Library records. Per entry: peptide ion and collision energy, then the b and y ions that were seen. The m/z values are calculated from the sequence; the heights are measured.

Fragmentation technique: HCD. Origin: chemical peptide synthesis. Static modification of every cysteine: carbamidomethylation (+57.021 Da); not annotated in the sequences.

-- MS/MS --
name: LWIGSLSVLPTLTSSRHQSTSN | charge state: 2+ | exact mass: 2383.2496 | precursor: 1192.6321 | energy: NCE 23
No.;Ion m/z;height;Ion
1;300.1707;29;b2
2;557.3082;9;b5
3;670.3923;12;b6
4;856.4907;12;b16 2+
5;856.4927;12;b8
6;916.4232;11;y8
7;969.5768;24;b9
8;989.0494;11;b18 2+
9;1003.4551;10;y9
10;1104.5028;21;y10
11;1415.6874;100;y13
12;1528.7714;37;y14
13;1714.8718;18;y16

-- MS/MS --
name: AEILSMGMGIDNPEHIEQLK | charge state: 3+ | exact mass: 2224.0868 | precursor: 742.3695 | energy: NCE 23
No.;Ion m/z;height;Ion
1;147.1128;1;y1
2;201.0870;30;b2
3;314.1711;40;b3
4;427.2551;10;b4
5;497.2718;2;y8 2+
6;514.2871;4;b5
7;554.2933;5;y9 2+
8;611.8068;4;y10 2+
9;645.3276;2;b6
10;668.3488;5;y11 2+
11;696.8595;16;y12 2+
12;702.3491;1;b7
13;762.3798;10;y13 2+
14;790.8905;54;y14 2+
15;856.4108;35;y15 2+
16;899.9268;100;y16 2+
17;956.4688;64;y17 2+
18;993.5364;5;y8
19;1003.4951;2;b10
20;1013.0108;34;y18 2+
21;1107.5793;6;y9
22;1222.6062;5;y10

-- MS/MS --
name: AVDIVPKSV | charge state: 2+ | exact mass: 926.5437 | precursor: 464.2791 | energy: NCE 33
No.;Ion m/z;height;Ion
1;118.0863;2;y1
2;171.1128;31;b2
3;205.1183;2;y2
4;215.6366;1;y4 2+
5;265.1708;1;y5 2+
6;286.1397;33;b3
7;333.2133;10;y3
8;399.2238;4;b4
9;430.2660;100;y4
10;498.2922;1;b5
11;529.3344;17;y5
12;642.4185;3;y6
13;757.4454;10;y7
14;856.5139;1;y8

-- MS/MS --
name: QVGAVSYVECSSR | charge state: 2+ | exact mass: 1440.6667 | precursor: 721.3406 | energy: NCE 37
No.;Ion m/z;height;Ion
1;175.1190;15;y1
2;228.1343;28;b2
3;262.1510;6;y2
4;285.1557;12;b3
5;349.1830;8;y3
6;356.1928;9;b4
7;455.2613;1;b5
8;509.2137;30;y4
9;638.2562;28;y5
10;737.3246;32;y6
11;900.3880;32;y7
12;933.4677;1;b9
13;987.4200;100;y8
14;1086.4884;32;y9
15;1157.5255;10;y10
16;1214.5470;77;y11
17;1313.6155;5;y12

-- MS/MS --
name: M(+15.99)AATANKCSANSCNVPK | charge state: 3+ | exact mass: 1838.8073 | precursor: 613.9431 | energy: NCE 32
No.;Ion m/z;height;Ion
1;147.1128;9;y1
2;219.0798;58;b2
3;244.1656;100;y2
4;290.1169;24;b3
5;309.1574;1;y5 2+
6;343.2340;6;y3
7;352.6734;2;y6 2+
8;391.1646;5;b4
9;409.6949;1;y7 2+
10;432.6888;1;b8 2+
11;457.2769;3;y4
12;462.2017;2;b5
13;488.7295;1;y9 2+
14;511.7233;1;b10 2+
15;568.7448;2;y10 2+
16;576.2446;2;b6
17;612.2608;2;b12 2+
18;617.3076;8;y5
19;632.7923;9;y11 2+
20;689.8137;14;y12 2+
21;704.3396;19;y6
22;725.3323;19;y13 2+
23;749.2976;2;b14 2+
24;775.8561;36;y14 2+
25;811.3747;43;y15 2+
26;818.3825;23;y7
27;846.8932;15;y16 2+
28;864.3702;2;b8
29;889.4196;11;y8
30;976.4517;20;y9
31;1022.4394;2;b10
32;1136.4823;20;y10
33;1264.5773;3;y11

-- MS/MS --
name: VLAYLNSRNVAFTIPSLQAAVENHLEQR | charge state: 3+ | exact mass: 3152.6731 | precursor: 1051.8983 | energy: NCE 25
No.;Ion m/z;height;Ion
1;175.1190;4;y1
2;213.1598;7;b2
3;284.1969;6;b3
4;303.1775;10;y2
5;341.6852;1;y5 2+
6;398.7067;2;y6 2+
7;432.2201;9;y3
8;447.2602;4;b4
9;463.2279;2;y7 2+
10;512.7621;3;y8 2+
11;516.2853;4;b9 2+
12;545.3042;7;y4
13;548.2807;8;y9 2+
14;560.3442;2;b5
15;565.8195;11;b10 2+
16;583.7993;7;y10 2+
17;601.3380;17;b11 2+
18;647.8286;6;y11 2+
19;674.8723;10;b12 2+
20;682.3631;8;y5
21;704.3706;6;y12 2+
22;725.3961;22;b13 2+
23;747.8866;1;y13 2+
24;781.9381;2;b14 2+
25;796.4060;100;y6
26;796.4130;100;y14 2+
27;852.9550;8;y15 2+
28;903.4789;3;y16 2+
29;925.4486;22;y7
30;977.0131;2;y17 2+
31;994.5518;1;b18 2+
32;1012.5316;2;y18 2+
33;1024.5171;19;y8
34;1030.0704;4;b19 2+
35;1031.5632;3;b9
36;1065.5890;2;b20 2+
37;1095.5542;24;y9
38;1130.6317;9;b10
39;1166.5913;25;y10
40;1201.6688;10;b11
41;1240.6538;1;y22 2+
42;1294.6498;17;y11
43;1297.6753;3;y23 2+
44;1305.1953;2;b24 2+
45;1348.7372;8;b12
46;1354.2174;2;y24 2+
47;1361.7374;2;b25 2+
48;1407.7339;4;y12
49;1426.2587;3;b26 2+
50;1449.7849;10;b13
51;1471.2676;2;y26 2+
52;1494.7660;4;y13
53;1562.8689;44;b14
54;1591.8187;54;y14
55;1704.9027;2;y15
56;1746.9537;1;b16
57;1860.0378;2;b17